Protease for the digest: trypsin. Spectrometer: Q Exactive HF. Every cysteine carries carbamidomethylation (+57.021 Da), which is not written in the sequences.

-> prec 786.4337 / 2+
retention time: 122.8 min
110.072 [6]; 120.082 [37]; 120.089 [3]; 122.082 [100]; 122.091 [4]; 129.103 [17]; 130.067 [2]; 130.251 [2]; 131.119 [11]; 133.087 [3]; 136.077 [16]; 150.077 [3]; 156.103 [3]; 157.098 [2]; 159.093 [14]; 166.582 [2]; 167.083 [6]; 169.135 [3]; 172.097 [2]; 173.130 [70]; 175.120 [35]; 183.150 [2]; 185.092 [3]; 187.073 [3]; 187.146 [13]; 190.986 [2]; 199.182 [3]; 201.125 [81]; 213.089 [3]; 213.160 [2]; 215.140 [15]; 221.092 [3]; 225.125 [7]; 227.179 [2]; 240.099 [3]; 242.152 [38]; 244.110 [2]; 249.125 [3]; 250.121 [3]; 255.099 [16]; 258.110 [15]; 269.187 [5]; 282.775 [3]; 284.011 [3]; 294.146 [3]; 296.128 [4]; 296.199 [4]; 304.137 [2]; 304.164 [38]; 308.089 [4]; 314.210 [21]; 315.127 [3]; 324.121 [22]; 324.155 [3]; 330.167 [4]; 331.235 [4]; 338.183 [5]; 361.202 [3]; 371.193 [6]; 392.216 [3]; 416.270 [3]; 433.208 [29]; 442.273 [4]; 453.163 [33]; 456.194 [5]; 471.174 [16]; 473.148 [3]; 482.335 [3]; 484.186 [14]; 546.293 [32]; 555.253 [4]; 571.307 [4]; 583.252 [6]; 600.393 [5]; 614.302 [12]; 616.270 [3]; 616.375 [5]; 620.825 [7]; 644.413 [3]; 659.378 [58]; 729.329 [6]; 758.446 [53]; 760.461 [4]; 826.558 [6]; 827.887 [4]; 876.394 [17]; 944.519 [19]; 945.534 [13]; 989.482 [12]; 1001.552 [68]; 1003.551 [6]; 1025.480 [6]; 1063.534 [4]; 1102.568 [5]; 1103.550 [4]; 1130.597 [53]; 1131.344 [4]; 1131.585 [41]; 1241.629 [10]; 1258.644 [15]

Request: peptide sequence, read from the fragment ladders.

Taking the precursor at m/z 786.4337 with its charge of 2+, we get a neutral mass of 1570.853 Da.

y series, C-terminal residue first, counted from water plus a proton (19.018):
y1 175.120: +156.102 = R
y2 304.164: +129.044 = E
y3 433.208: +129.044 = E
y4 546.293: +113.085 = L/I
y5 659.378: +113.085 = L/I
y6 758.446: +99.068 = V
y7 944.519: +186.073 = W
y8 1001.552: +57.033 = G
y9 1130.597: +129.045 = E
y10 1258.644: +128.047 = Q
From: last y ion; to: whole peptide (MH+); difference: 313.22 = a gap, not read here

From a start of one proton (1.007), the b ions read from the N-terminal end:
b2 201.125: +200.118 = a gap that may be L/I + S, or T + V (this step gives no order)
b3 314.210: +113.085 = L/I
b4 442.273: +128.063 = Q
b5 571.307: +129.034 = E

Reading, N- to C-terminus: [200.118 Da]LQEGWVLLEER (unresolved stretches are given as masses). L = Leu or Ile.

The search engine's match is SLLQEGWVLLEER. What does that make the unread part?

SL weighs 200.116, for the gap of 200.118.
The whole peptide comes to 1570.836 Da, against 1570.853 measured.

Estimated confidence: 0.99
Peak assignments:
201.125,b2
173.130,a2
1001.552,y8
659.378,y5
758.446,y6
1130.597,y9
242.152,int(LQ)
304.164,y2
175.120,y1
546.293,y4
433.208,y3
314.210,b3
944.519,y7
1258.644,y10
258.110,int(QE)
159.093,Imm-W
1241.629,y10-NH3
620.825,y10-H2O^2
371.193,int(LQE)
571.307,b5
296.199,b3-H2O
442.273,b4
240.099,int(QE-H2O)
199.182,int(LL-CO)
187.073,int(EG)
213.160,int(VL)
227.179,int(LL)
244.110,int(GW)